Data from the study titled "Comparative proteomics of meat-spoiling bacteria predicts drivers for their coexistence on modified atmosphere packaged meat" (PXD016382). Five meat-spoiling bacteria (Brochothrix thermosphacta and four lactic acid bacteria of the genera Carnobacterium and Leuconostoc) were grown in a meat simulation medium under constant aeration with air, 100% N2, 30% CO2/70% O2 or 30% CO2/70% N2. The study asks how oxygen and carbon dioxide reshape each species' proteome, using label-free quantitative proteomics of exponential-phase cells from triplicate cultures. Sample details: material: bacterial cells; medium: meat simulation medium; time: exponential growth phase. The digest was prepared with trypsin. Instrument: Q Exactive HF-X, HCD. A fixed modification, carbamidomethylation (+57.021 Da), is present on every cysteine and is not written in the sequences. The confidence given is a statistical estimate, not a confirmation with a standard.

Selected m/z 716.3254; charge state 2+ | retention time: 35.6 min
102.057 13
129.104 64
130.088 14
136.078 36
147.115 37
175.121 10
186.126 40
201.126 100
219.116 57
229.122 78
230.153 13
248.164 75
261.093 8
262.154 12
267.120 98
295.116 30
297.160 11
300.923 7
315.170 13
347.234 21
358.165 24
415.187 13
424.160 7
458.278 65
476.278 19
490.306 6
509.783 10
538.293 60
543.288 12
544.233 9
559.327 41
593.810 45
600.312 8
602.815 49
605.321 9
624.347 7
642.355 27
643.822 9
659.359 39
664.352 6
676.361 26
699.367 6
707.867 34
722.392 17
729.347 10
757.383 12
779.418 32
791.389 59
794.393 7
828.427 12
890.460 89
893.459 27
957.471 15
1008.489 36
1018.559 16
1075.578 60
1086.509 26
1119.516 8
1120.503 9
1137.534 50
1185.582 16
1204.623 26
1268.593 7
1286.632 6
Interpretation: YMEDNGYTPVSR, probability 99%
Formula: C61H90N16O22S
Monoisotopic mass: 1430.6136 Da
Mass error: +15.8 ppm
Intensity explained: 27%
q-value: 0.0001
Neutral mass: 1430.636 Da
Annotated peaks:
102.057 13 immonium E
129.104 64 unknown
130.088 14 unknown
136.078 36 immonium Y
147.115 37 unknown
175.121 10 y1
186.126 40 unknown
201.126 100 unknown
219.116 57 unknown
229.122 78 unknown
230.153 13 unknown
248.164 75 unknown
261.093 8 unknown
262.154 12 y2
267.120 98 a2
295.116 30 b2
297.160 11 unknown
300.923 7 unknown
315.170 13 unknown
347.234 21 unknown
358.165 24 unknown
415.187 13 unknown
424.160 7 b3
458.278 65 y4
476.278 19 unknown
490.306 6 unknown
509.783 10 unknown
538.293 60 unknown
543.288 12 unknown
544.233 9 unknown
559.327 41 y5
593.810 45 unknown
600.312 8 unknown
602.815 49 unknown
605.321 9 unknown
624.347 7 unknown
642.355 27 unknown
643.822 9 unknown
659.359 39 unknown
664.352 6 unknown
676.361 26 unknown
699.367 6 unknown
707.867 34 unknown
722.392 17 y6
729.347 10 unknown
757.383 12 unknown
779.418 32 y7
791.389 59 unknown
794.393 7 unknown
828.427 12 unknown
890.460 89 unknown
893.459 27 y8
957.471 15 unknown
1008.489 36 y9
1018.559 16 unknown
1075.578 60 unknown
1086.509 26 unknown
1119.516 8 y10-H2O
1120.503 9 y10-NH3
1137.534 50 y10
1185.582 16 unknown
1204.623 26 unknown
1268.593 7 unknown
1286.632 6 unknown
Looks chimeric with: DLEGKVDAEEVTK (2+, m/z 716.87): 147.115 -> y1 | 229.122 -> b2 | 248.164 -> y2 | 347.234 -> y3 | 358.165 -> b3 | 415.187 -> b4 | 476.278 -> y4 | 543.288 -> b5 | 605.321 -> y5 | 642.355 -> b6 | 676.361 -> y6 | 757.383 -> b7 | 791.389 -> y7 | 828.427 -> b8 | 890.460 -> y8 | 957.471 -> b9 | 1018.559 -> y9 | 1075.578 -> y10 | 1086.509 -> b10 | 1185.582 -> b11 | 1204.623 -> y11 | 1286.632 -> b12